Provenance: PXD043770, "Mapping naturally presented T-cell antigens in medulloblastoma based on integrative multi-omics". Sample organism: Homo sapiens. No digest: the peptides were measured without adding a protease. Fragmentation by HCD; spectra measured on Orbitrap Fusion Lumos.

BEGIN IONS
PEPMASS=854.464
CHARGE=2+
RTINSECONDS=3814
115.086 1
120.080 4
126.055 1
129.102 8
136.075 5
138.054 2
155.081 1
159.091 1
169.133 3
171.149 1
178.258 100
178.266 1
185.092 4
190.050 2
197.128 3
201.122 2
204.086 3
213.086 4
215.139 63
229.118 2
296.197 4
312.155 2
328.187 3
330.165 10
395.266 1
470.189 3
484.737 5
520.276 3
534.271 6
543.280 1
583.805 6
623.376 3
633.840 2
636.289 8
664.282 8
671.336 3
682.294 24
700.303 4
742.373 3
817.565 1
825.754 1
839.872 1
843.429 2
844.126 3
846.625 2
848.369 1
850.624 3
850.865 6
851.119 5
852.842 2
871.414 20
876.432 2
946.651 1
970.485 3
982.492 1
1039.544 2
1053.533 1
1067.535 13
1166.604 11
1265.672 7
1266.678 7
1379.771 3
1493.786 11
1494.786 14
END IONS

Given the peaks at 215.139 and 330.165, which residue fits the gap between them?
Here the gap is 115.026, a match for aspartate (D) with its residue mass of 115.027.

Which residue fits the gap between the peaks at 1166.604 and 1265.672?
The gap amounts to 99.068; the matching residue is valine (V) at residue mass 99.068.

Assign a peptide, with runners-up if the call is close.
IDGEKQAEPVVVLDPV (confident)

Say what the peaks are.
  215.139 y(2)
  330.165 y(3)
  229.118 b(2)
  543.280 b(5)
  671.336 b(6)
  742.373 b(7)
  871.414 b(8)
  484.737 b(9)^2+
  1067.535 b(10)
  534.271 b(10)^2+
  1166.604 b(11)
  583.805 b(11)^2+
  1265.672 b(12)
  1493.786 b(14)
  197.128 y(2)-H2O
  312.155 y(3)-H2O
  623.376 y(6)-H2O
  201.122 a(2)
  1039.544 a(10)
  296.197 int. PVV
  328.187 int. VLD
  395.266 int. PVVV
  1266.678 b(12) 13C
  1494.786 b(14) 13C

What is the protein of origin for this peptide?
Shootin-1 (SHTN1, A0MZ66), residues 570 to 585.